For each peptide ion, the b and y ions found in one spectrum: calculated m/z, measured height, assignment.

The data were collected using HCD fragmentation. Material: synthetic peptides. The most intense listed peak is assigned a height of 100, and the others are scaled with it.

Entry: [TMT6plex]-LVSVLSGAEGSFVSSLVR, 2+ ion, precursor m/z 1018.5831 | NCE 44
[175.119] 43 [y1+]
[274.187] 6 [y2+]
[343.254] 100 [b1+]
[387.271] 4 [y3+]
[442.323] 50 [b2+]
[474.303] 6 [y4+]
[529.355] 69 [b3+]
[561.336] 7 [y5+]
[628.423] 33 [b4+]
[741.507] 21 [b5+]
[807.472] 4 [y7+]
[828.539] 9 [b6+]
[885.561] 9 [b7+]
[894.504] 3 [y8+]
[951.526] 22 [y9+]
[956.598] 10 [b8+]
[1080.568] 4 [y10+]
[1085.640] 5 [b9+]
[1142.662] 3 [b10+]
[1151.605] 3 [y11+]
[1208.627] 10 [y12+]
[1229.694] 4 [b11+]
[1295.659] 15 [y13+]
[1408.743] 11 [y14+]
[1507.812] 4 [y15+]
[1594.844] 10 [y16+]
[1693.912] 6 [y17+]

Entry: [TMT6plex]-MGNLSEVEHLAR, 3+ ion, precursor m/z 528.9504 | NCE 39
[175.119] 19 [y1+]
[246.156] 17 [y2+]
[248.653] 20 [y4++]
[313.174] 3 [y5++]
[359.240] 25 [y3+]
[361.211] 9 [b1+]
[362.709] 5 [y6++]
[418.232] 18 [b2+]
[427.230] 2 [y7++]
[470.746] 1 [y8++]
[496.299] 47 [y4+]
[532.275] 100 [b3+]
[613.805] 2 [b9++]
[625.342] 49 [y5+]
[645.359] 34 [b4+]
[724.410] 30 [y6+]
[732.391] 20 [b5+]
[853.453] 19 [y7+]
[861.434] 35 [b6+]
[940.485] 18 [y8+]
[960.502] 4 [b7+]
[1053.569] 1 [y9+]
[1089.545] 6 [b8+]

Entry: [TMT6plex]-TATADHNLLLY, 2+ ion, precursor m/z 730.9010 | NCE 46
[331.218] 5 [b1+]
[402.255] 6 [b2+]
[413.716] 28 [b6++]
[470.738] 20 [b7++]
[503.303] 10 [b3+]
[574.340] 10 [b4+]
[689.367] 100 [b5+]
[826.426] 2 [b6+]

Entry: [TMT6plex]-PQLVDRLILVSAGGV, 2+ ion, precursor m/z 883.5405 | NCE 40
[118.086] 30 [y1+]
[175.108] 39 [y2+]
[232.129] 34 [y3+]
[303.166] 15 [y4+]
[455.282] 80 [b2+]
[526.327] 29 [b7++]
[568.366] 59 [b3+]
[582.869] 91 [b8++]
[639.411] 99 [b9++]
[667.434] 56 [b4+]
[688.945] 60 [b10++]
[732.461] 72 [b11++]
[782.461] 57 [b5+]
[984.620] 100 [y10+]
[1277.814] 31 [b9+]
[1311.799] 24 [y13+]

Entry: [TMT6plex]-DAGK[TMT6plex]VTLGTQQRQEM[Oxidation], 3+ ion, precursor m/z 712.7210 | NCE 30
[166.053] 18 [y1+]
[295.096] 5 [y2+]
[345.197] 63 [b1+]
[415.760] 36 [b4++]
[423.154] 4 [y3+]
[465.295] 58 [b5++]
[473.256] 5 [b3+]
[515.818] 74 [b6++]
[572.361] 100 [b7++]
[579.255] 4 [y4+]
[600.871] 33 [b8++]
[651.395] 33 [b9++]
[715.424] 40 [b10++]
[779.454] 23 [b11++]
[857.504] 8 [b12++]
[860.964] 5 [y13++]
[896.483] 15 [y14++]
[986.055] 3 [b14++]
[993.442] 12 [y8+]
[1106.526] 6 [y9+]
[1207.574] 5 [y10+]
[1306.642] 3 [y11+]

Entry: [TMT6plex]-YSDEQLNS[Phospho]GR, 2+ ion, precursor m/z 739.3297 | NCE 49
[175.119] 46 [y1+]
[232.140] 29 [y2+]
[393.234] 29 [b1+]
[480.266] 17 [b2+]
[595.292] 100 [b3+]
[724.335] 34 [b4+]
[852.394] 18 [b5+]
[1079.521] 3 [b7+]

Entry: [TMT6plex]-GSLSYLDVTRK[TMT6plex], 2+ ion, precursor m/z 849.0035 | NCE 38
[287.192] 23 [b1+]
[374.224] 43 [b2+]
[376.276] 62 [y1+]
[424.264] 4 [y5++]
[480.806] 3 [y6++]
[487.308] 33 [b3+]
[532.377] 7 [y2+]
[574.340] 34 [b4+]
[605.853] 4 [y8++]
[633.424] 11 [y3+]
[661.369] 8 [b10++]
[705.911] 3 [y10++]
[732.493] 100 [y4+]
[737.403] 27 [b5+]
[847.520] 12 [y5+]
[850.487] 18 [b6+]
[960.604] 12 [y6+]
[965.514] 79 [b7+]
[1064.583] 8 [b8+]
[1123.667] 8 [y7+]
[1165.630] 7 [b9+]
[1210.699] 15 [y8+]
[1321.731] 4 [b10+]
[1323.783] 8 [y9+]
[1410.815] 5 [y10+]

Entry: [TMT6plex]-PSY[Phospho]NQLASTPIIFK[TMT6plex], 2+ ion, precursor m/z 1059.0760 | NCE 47
[376.276] 100 [y1+]
[414.255] 69 [b2+]
[523.344] 79 [y2+]
[636.428] 43 [y3+]
[657.285] 29 [b3+]
[771.328] 61 [b4+]
[846.565] 22 [y5+]
[899.386] 86 [b5+]
[1012.470] 29 [b6+]
[1083.507] 12 [b7+]

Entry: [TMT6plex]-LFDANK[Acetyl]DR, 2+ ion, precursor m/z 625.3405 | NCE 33
[175.119] 92 [y1+]
[290.146] 4 [y2+]
[343.254] 47 [b1+]
[460.251] 3 [y3+]
[480.771] 5 [b6++]
[490.323] 11 [b2+]
[574.294] 2 [y4+]
[605.350] 97 [b3+]
[645.331] 100 [y5+]
[676.387] 10 [b4+]
[760.358] 9 [y6+]
[790.430] 9 [b5+]
[907.427] 18 [y7+]
[960.535] 3 [b6+]
[1075.562] 17 [b7+]

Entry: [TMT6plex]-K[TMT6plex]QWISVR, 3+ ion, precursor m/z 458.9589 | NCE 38
[175.119] 100 [y1+]
[274.187] 7 [y2+]
[294.218] 22 [b1++]
[358.247] 46 [b2++]
[361.219] 17 [y3+]
[451.287] 90 [b3++]
[474.303] 19 [y4+]
[507.829] 54 [b4++]
[551.345] 82 [b5++]
[600.879] 30 [b6++]
[660.383] 18 [y5+]
[788.441] 17 [y6+]

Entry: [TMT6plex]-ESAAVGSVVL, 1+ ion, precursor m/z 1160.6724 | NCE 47
[231.170] 1 [y2+]
[359.213] 69 [b1+]
[446.245] 100 [b2+]
[517.282] 82 [b3+]
[588.319] 47 [b4+]
[687.387] 10 [b5+]
[744.409] 10 [b6+]
[831.441] 2 [b7+]

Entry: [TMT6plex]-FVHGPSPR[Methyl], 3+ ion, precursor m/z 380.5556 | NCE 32
[189.135] 18 [y1+]
[235.640] 10 [y4++]
[286.187] 12 [y2+]
[307.187] 19 [b3++]
[332.680] 10 [y6++]
[335.697] 7 [b4++]
[373.219] 20 [y3+]
[377.239] 50 [b1+]
[427.740] 2 [b6++]
[470.272] 38 [y4+]
[476.307] 100 [b2+]
[527.294] 60 [y5+]
[613.366] 5 [b3+]
[664.353] 3 [y6+]
[670.387] 4 [b4+]

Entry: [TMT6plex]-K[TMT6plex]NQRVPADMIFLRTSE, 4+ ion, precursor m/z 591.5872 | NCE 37
[148.060] 8 [y1+]
[235.092] 4 [y2+]
[294.218] 4 [b1++]
[329.215] 7 [b4+++]
[351.239] 2 [b2++]
[362.238] 1 [b5+++]
[376.701] 1 [y6++]
[394.589] 2 [b6+++]
[415.268] 3 [b3++]
[418.268] 3 [b7+++]
[456.610] 100 [b8+++]
[492.241] 5 [y4+]
[493.319] 3 [b4++]
[500.290] 12 [b9+++]
[537.985] 7 [b10+++]
[542.853] 2 [b5++]
[587.008] 2 [b11+++]
[605.325] 17 [y5+]
[626.898] 2 [b7++]
[684.412] 44 [b8++]
[749.932] 16 [b9++]
[752.394] 31 [y6+]
[806.474] 5 [b10++]
[865.478] 8 [y7+]
[880.008] 2 [b11++]
[996.518] 9 [y8+]
[1111.545] 2 [y9+]
[1279.635] 2 [y11+]

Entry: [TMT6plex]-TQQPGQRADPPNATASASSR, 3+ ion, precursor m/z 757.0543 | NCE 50
[175.119] 50 [y1+]
[262.151] 11 [y2+]
[331.218] 57 [b1+]
[420.220] 8 [y4+]
[459.276] 91 [b2+]
[481.239] 21 [y10++]
[507.252] 19 [y5+]
[513.288] 19 [b7++]
[529.765] 2 [y11++]
[548.807] 6 [b8++]
[578.289] 19 [y6+]
[587.335] 100 [b3+]
[606.320] 93 [b9++]
[654.847] 11 [b10++]
[679.337] 13 [y7+]
[684.388] 3 [b4+]
[741.409] 18 [b5+]
[750.374] 15 [y8+]
[760.394] 8 [b12++]
[795.913] 3 [b13++]
[864.417] 19 [y9+]
[869.468] 14 [b6+]
[961.470] 23 [y10+]
[1058.522] 95 [y11+]
[1211.633] 7 [b9+]